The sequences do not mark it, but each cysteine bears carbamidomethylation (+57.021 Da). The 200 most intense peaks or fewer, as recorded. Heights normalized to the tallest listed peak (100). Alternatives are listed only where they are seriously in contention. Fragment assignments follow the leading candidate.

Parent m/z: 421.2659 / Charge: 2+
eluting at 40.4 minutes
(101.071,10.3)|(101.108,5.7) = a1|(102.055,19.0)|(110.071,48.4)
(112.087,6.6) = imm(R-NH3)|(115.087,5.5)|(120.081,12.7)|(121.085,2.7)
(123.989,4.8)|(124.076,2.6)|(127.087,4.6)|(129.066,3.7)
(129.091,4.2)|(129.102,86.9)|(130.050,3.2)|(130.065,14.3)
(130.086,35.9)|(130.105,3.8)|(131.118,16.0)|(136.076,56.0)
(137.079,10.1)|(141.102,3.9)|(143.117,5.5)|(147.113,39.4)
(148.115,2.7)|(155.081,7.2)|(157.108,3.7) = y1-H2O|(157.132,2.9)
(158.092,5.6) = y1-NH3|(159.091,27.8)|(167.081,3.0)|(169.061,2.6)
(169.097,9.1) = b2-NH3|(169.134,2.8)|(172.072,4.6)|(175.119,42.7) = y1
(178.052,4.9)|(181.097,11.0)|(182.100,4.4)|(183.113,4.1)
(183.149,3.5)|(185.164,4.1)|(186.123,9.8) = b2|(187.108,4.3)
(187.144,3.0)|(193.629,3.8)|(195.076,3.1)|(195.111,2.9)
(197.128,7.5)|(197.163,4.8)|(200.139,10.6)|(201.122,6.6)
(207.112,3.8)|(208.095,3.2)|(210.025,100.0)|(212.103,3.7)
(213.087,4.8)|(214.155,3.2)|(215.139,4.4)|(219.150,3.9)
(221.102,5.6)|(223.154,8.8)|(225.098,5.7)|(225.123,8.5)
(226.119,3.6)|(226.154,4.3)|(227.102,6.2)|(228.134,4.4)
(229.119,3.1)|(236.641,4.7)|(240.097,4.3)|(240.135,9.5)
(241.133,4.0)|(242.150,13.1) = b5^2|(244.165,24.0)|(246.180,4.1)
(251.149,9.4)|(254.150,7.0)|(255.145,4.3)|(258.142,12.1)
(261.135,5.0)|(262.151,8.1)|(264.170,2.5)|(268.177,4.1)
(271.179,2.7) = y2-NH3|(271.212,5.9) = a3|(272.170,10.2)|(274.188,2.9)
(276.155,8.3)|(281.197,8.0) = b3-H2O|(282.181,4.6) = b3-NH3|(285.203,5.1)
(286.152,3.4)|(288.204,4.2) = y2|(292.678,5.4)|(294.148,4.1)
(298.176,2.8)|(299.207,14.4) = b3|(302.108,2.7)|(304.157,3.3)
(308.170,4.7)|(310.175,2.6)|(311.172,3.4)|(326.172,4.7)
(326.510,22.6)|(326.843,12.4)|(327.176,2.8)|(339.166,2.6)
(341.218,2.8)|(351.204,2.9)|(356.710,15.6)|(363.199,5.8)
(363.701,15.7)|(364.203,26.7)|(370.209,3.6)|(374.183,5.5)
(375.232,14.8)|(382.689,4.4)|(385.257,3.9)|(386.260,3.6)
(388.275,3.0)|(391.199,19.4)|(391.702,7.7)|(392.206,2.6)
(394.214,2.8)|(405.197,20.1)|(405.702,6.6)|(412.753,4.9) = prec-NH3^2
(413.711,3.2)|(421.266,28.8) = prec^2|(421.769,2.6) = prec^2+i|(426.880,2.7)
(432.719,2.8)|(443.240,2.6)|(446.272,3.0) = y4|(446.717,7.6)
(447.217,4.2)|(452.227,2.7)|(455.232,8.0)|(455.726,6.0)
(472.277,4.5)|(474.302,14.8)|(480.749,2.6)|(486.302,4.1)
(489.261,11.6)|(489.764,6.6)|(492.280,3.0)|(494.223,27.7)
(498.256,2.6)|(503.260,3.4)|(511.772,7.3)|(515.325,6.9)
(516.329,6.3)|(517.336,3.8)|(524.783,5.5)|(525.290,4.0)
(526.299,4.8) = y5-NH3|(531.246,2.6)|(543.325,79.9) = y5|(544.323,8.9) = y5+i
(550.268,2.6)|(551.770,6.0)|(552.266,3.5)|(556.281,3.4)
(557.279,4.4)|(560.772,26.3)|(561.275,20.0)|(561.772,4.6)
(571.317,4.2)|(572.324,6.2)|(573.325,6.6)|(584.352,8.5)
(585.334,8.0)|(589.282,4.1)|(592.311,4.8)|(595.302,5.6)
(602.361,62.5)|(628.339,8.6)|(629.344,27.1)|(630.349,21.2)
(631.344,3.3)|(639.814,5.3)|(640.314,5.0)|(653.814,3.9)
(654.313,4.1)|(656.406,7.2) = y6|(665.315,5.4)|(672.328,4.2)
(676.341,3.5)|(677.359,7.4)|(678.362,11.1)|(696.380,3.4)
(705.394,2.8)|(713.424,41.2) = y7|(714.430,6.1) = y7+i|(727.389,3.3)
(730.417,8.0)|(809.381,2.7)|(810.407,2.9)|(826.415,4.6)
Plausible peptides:
  KGIPSALR [0.99]
Modifications: none
Matched intensity: 17%
Protein match: Carabin (Tbc1d10c, Q8C9V1)
Order taken from the database: none

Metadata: Source species: Mus musculus. Recorded for this sample: genotype: wild type; material: spleen; extract: integral membrane fraction (carbonate-extracted); time: adult. For digestion, trypsin was used.